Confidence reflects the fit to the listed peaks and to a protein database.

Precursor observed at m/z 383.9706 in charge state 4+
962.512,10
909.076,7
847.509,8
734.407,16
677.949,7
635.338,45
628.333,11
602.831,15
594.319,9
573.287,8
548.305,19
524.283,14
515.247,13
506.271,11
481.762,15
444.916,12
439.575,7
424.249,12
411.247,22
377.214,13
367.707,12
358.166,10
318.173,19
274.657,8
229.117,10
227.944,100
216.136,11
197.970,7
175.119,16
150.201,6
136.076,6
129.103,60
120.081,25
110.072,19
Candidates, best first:
#1 LSKELDLVSHHVR, almost certain
Modified residues: none; Theoretical neutral mass: 1531.8471 Da; Bond coverage: 9 of 12; From protein: Nucleobindin-2 (Nucb2, G5B0I6); Protein's organism: Heterocephalus glaber; Observed mass: 1531.853 Da
Peak annotations:
mz,ion
110.072,imm H
175.119,y1
216.136,int SK
229.117,int LD
274.657,y4^2
318.173,y5^2
367.707,y6^2
411.247,y3
424.249,y7^2
444.916,y11^3
481.762,y8^2
548.305,y4
602.831,y10^2
635.338,y5
734.407,y6
962.512,y8
Probable co-eluting peptide: KGEEALFTTR, 3+, precursor 384.54. Ions: y3 377.214, b5 515.247, y4 524.283, b6 628.333

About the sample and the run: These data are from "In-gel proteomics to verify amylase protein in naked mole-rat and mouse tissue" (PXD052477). Organisms in this study: Mus musculus and Heterocephalus glaber. Cleaved with trypsin. Spectra from Orbitrap Exploris 480, fragmentation method HCD.